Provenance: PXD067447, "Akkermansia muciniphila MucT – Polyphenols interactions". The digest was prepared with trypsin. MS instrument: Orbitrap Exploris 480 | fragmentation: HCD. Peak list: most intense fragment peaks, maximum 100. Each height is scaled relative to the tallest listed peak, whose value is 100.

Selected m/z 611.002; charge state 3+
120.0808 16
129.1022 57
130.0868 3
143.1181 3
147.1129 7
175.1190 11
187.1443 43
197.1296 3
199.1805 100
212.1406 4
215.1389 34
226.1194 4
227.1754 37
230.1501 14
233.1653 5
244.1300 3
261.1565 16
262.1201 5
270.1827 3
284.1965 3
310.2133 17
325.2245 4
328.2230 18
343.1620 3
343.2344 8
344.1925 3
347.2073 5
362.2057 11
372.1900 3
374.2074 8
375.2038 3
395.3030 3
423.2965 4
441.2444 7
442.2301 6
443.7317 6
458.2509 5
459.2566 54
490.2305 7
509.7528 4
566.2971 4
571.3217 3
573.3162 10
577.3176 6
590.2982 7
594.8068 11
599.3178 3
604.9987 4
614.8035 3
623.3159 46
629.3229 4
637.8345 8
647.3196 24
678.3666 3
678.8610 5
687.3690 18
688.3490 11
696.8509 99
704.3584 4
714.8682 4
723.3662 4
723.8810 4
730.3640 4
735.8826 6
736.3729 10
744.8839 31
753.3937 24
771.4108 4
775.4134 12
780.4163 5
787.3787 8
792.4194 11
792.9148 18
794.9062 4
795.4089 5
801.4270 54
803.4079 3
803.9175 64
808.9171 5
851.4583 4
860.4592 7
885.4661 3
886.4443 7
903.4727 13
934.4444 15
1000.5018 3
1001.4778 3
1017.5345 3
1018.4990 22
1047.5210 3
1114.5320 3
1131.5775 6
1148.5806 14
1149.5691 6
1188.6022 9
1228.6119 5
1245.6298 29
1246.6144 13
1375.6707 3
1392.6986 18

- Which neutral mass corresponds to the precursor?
  1829.984 Da, from (m/z − 1.00728) × 3.

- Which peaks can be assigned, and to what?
  175.1190 → y(1)
374.2074 → y(5)(2+)
573.3162 → y(9)(2+)
637.8345 → y(10)(2+)
687.3690 → y(11)(2+)
744.8839 → y(12)(2+)
801.4270 → y(13)(2+)
577.3176 → y(14)(3+)
230.1501 → b(2)
343.2344 → b(3)
629.3229 → y(10)-NH3(2+)
678.3666 → y(11)-H2O(2+)
678.8610 → y(11)-NH3(2+)
735.8826 → y(12)-H2O(2+)
736.3729 → y(12)-NH3(2+)
792.4194 → y(13)-H2O(2+)
792.9148 → y(13)-NH3(2+)
212.1406 → b(2)-H2O
325.2245 → b(3)-H2O
604.9987 → prec-H2O(3+)

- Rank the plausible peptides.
  TKLDVEGILDEMRRR
Confidence: 0.99